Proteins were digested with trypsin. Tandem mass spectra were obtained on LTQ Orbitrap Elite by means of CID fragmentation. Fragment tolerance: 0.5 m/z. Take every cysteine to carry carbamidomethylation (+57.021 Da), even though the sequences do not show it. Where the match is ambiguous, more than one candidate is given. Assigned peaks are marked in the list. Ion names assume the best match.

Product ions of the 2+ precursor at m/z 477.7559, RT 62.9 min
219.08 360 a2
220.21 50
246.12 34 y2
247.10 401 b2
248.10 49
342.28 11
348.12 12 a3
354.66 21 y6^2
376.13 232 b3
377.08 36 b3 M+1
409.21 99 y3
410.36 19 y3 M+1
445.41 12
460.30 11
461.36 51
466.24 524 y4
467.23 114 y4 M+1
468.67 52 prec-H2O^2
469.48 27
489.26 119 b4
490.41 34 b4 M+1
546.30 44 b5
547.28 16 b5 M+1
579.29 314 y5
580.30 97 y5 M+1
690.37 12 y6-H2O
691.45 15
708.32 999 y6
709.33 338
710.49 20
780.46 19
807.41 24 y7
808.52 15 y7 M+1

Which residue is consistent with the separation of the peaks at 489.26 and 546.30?
Delta = 57.04; match: glycine (G) (residue mass 57.02).

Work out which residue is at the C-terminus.
R (arginine).

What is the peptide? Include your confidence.
* FVELGYAR (99%)

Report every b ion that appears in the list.
b2, b3, b4 and b5.